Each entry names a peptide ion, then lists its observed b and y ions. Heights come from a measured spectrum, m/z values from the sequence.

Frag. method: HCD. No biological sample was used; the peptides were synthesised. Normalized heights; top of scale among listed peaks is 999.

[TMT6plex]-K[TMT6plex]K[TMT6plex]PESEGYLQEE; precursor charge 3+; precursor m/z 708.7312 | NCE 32
pic 989.067 / 40 = b11 2+
pic 944.686 / 10 = b2
pic 924.545 / 260 = b10 2+
pic 860.516 / 480 = b9 2+
pic 803.974 / 999 = b8 2+
pic 722.442 / 450 = b7 2+
pic 693.932 / 170 = b6 2+
pic 629.410 / 40 = b5 2+
pic 587.428 / 30 = b1
pic 585.894 / 100 = b4 2+
pic 472.847 / 90 = b2 2+
pic 405.162 / 30 = y3
pic 277.103 / 40 = y2
pic 148.060 / 180 = y1

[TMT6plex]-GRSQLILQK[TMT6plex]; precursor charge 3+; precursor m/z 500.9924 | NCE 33
pic 997.636 / 60 = b7
pic 884.552 / 90 = b6
pic 771.467 / 100 = b5
pic 730.502 / 220 = y4
pic 617.418 / 909 = y3
pic 563.351 / 300 = b8 2+
pic 530.325 / 60 = b3
pic 504.334 / 999 = y2
pic 499.321 / 410 = b7 2+
pic 442.779 / 539 = b6 2+
pic 386.237 / 280 = b5 2+
pic 376.276 / 919 = y1
pic 329.695 / 160 = b4 2+
pic 309.213 / 140 = y3 2+
pic 265.666 / 70 = b3 2+
pic 222.150 / 100 = b2 2+

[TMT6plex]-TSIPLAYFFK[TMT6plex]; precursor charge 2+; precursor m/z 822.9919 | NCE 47
pic 1114.650 / 30 = y7
pic 1017.597 / 10 = y6
pic 975.571 / 10 = b7
pic 904.513 / 40 = y5
pic 833.476 / 60 = y4
pic 812.508 / 50 = b6
pic 741.471 / 90 = b5
pic 670.413 / 120 = y3
pic 628.387 / 40 = b4
pic 531.334 / 330 = b3
pic 523.344 / 170 = y2
pic 418.250 / 999 = b2
pic 376.276 / 230 = y1
pic 331.218 / 490 = b1

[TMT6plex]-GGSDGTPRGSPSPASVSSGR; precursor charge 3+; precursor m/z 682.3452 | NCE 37
pic 1088.533 / 120 = y12
pic 1031.512 / 20 = y11
pic 944.480 / 509 = y10
pic 935.958 / 110 = b19 2+
pic 907.448 / 50 = b18 2+
pic 879.922 / 40 = y19 2+
pic 863.932 / 60 = b17 2+
pic 851.411 / 20 = y18 2+
pic 847.427 / 50 = y9
pic 820.416 / 80 = b16 2+
pic 807.895 / 10 = y17 2+
pic 770.881 / 200 = b15 2+
pic 760.395 / 160 = y8
pic 750.382 / 999 = y16 2+
pic 727.365 / 110 = b14 2+
pic 704.341 / 280 = b6
pic 671.347 / 130 = y14 2+
pic 663.342 / 90 = y7
pic 643.320 / 230 = b12 2+
pic 603.294 / 80 = b5
pic 592.305 / 60 = y6
pic 551.278 / 50 = b10 2+
pic 546.272 / 649 = b4
pic 516.259 / 10 = y11 2+
pic 507.762 / 30 = b9 2+
pic 505.273 / 30 = y5
pic 479.251 / 120 = b8 2+
pic 472.743 / 40 = y10 2+
pic 431.245 / 20 = b3
pic 424.217 / 10 = y9 2+
pic 406.204 / 50 = y4
pic 380.701 / 70 = y8 2+
pic 344.213 / 20 = b2
pic 319.172 / 30 = y3
pic 287.192 / 30 = b1
pic 232.140 / 20 = y2
pic 175.119 / 140 = y1

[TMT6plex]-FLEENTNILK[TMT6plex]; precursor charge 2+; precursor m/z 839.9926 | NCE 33
pic 1303.710 / 240 = b9
pic 1302.747 / 200 = y9
pic 1190.625 / 270 = b8
pic 1189.663 / 190 = y8
pic 1077.541 / 230 = b7
pic 1060.620 / 200 = y7
pic 963.498 / 100 = b6
pic 931.577 / 210 = y6
pic 862.451 / 160 = b5
pic 817.534 / 180 = y5
pic 748.408 / 300 = b4
pic 716.487 / 190 = y4
pic 619.365 / 420 = b3
pic 602.444 / 160 = y3
pic 490.323 / 350 = b2
pic 489.360 / 579 = y2
pic 377.239 / 689 = b1
pic 376.276 / 999 = y1

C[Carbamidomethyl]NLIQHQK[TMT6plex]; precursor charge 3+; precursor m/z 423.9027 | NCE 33
pic 769.452 / 180 = y4
pic 641.393 / 420 = y3
pic 555.335 / 220 = y7 2+
pic 504.334 / 999 = y2
pic 498.314 / 340 = y6 2+
pic 441.772 / 330 = y5 2+
pic 388.165 / 200 = b3
pic 385.230 / 170 = y4 2+
pic 376.276 / 939 = y1
pic 321.200 / 779 = y3 2+
pic 275.081 / 340 = b2